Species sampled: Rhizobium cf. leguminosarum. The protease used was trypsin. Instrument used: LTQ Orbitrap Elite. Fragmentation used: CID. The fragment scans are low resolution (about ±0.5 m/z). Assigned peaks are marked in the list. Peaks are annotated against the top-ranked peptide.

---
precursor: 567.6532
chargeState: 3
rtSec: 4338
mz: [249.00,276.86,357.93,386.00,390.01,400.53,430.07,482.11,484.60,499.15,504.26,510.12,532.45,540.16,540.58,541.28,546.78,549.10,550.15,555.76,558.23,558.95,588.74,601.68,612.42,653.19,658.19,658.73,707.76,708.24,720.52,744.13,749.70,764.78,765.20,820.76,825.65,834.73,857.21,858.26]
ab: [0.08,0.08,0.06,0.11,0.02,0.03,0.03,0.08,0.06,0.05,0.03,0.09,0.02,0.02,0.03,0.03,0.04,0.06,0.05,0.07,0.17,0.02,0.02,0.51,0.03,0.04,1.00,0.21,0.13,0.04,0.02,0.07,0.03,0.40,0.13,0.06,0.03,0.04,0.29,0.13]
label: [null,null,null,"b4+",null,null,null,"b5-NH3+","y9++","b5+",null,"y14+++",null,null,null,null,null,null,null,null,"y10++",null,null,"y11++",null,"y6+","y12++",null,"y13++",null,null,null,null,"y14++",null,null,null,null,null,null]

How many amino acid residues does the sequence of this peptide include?
Peptide length = 16 residues.

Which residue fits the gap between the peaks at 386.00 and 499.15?
The interval measures 113.15 and matches leucine or isoleucine (L/I), residue mass 113.08.

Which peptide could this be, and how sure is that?
ATNVLSFPAFPVRPGK
Certainty: firm

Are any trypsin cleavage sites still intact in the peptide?
No site was missed.